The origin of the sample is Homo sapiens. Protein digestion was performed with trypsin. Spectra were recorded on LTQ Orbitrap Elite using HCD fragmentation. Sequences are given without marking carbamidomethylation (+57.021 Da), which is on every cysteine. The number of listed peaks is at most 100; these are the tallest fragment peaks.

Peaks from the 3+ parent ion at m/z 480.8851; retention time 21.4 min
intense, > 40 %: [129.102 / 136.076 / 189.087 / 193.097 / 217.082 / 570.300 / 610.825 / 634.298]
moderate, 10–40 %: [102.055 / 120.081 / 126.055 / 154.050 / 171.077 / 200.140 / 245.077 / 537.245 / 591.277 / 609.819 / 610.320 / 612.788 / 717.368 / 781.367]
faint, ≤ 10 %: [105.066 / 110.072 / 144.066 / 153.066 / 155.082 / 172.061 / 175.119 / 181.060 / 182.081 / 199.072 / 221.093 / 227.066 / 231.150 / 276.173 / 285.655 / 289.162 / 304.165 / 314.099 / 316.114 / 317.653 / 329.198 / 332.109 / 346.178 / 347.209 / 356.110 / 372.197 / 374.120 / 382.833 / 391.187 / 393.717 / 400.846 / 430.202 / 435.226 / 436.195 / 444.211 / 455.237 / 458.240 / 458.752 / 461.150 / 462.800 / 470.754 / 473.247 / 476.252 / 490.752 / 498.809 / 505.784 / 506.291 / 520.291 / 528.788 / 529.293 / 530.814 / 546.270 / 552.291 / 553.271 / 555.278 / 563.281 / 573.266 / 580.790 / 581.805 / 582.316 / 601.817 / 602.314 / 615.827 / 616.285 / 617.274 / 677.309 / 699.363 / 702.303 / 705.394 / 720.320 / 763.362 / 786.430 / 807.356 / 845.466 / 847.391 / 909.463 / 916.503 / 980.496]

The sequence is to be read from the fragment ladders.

The neutral mass calculated from the precursor m/z 480.8851 and charge 3+ is 1439.633 Da.

From a start of water plus a proton (19.018), the y ions read from the C-terminal end:
y1 175.119: +156.101 = R
y2 289.162: +114.043 = N
y3 436.195: +147.033 = M(+15.99)
y4 537.245: +101.050 = T
y5 634.298: +97.053 = P
y6 781.367: +147.069 = F
y7 909.463: +128.096 = K
y8 980.496: +71.033 = A
The last y ion falls 460.14 short of MH+, which corresponds to a gap (residues unknown)

The b series goes from the N-terminus, and its starting value is a proton (1.007):
b2 217.082: +216.075 = a gap (could be D + T, or E + S, in either order)
b3 332.109: +115.027 = D
b4 461.150: +129.041 = E
b? 807.356: +346.206 = a gap (residues unknown)

What the steps support is [gap 216.075]DEAKFPTM[Oxidation]NR; they leave the rest open.

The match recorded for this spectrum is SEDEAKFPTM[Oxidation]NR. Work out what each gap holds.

- SE: calculated 216.075, observed 216.075
Its calculated mass is 1439.635 Da, and the precursor gives 1439.633.

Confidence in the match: 99%
What each peak is: {"a2": 189.087, "y5": 634.298, "y5-64": 570.300, "b2": 217.082, "y6": 781.367, "y6-64": 717.368, "immonium F": 120.081, "y10^2": 612.788, "y4": 537.245, "immonium E": 102.055, "y5^2": 317.653, "y10-64^2": 580.790, "y7": 909.463, "y7^2": 455.237, "b3": 332.109, "y4-64": 473.247, "int. DEA": 316.114, "y7-64": 845.466, "y5-18": 616.285, "y8^2": 490.752, "b2-18": 199.072, "y3": 436.195, "y1": 175.119, "y5-64^2": 285.655, "int. AKF": 347.209, "int. DEAK": 444.211, "int. EAKF": 476.252, "int. EDE-18": 356.110, "y2": 289.162, "y3-64": 372.197, "y9-18^2": 546.270, "y8-64": 916.503, "y6-18": 763.362, "int. EDE": 374.120, "y5-17": 617.274, "y9^2": 555.278, "y6^2": 391.187, "int. FPT": 346.178, "b3-18": 314.099, "b7": 807.356, "y11^2": 677.309, "b4": 461.150, "y8": 980.496, "y8-64^2": 458.752}